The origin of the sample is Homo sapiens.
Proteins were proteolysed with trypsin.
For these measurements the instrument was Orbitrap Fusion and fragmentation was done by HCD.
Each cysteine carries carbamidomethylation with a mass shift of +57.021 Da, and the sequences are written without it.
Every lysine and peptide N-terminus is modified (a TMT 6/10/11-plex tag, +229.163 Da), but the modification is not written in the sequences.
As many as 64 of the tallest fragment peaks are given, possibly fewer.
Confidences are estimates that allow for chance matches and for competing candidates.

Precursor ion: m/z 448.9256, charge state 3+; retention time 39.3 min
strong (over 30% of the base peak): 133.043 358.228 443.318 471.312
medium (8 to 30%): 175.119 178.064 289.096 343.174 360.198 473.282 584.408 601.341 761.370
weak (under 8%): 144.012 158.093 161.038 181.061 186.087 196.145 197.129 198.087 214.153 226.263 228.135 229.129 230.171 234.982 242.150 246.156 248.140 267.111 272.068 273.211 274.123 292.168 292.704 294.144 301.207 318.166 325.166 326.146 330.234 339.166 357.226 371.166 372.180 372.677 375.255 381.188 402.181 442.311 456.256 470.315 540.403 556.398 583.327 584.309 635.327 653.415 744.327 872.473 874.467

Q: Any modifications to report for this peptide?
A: The answer is no.

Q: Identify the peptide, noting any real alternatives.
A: AGIICQLNAR
Confidence: secure

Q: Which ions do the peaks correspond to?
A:
- imm. C(cam), 133.04
- y1-NH3, 158.09
- y1, 175.12
- int NA, 186.09
- int QL-CO, 214.15
- int LN, 228.14
- y2-NH3, 229.13
- intact tag, 230.17
- int QL, 242.15
- y2, 246.16
- a1, 273.21
- int IC, 274.12
- int CQ, 289.10
- b1, 301.21
- a2, 330.23
- y3-NH3, 343.17
- b2, 358.23
- y3, 360.20
- y6-NH3++, 372.68
- y6++, 381.19
- int ICQ, 402.18
- a3, 443.32
- y4-NH3, 456.26
- b3, 471.31
- y4, 473.28
- y5-NH3, 584.31
- y5, 601.34
- y6, 761.37

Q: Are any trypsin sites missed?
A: No missed cleavages.

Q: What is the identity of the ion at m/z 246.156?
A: The signal at m/z 246.156 is annotated y2: the last 2 residues (AR), charge 1+.

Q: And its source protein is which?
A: DNA replication licensing factor MCM4 (MCM4, P33991), residues 601 to 610.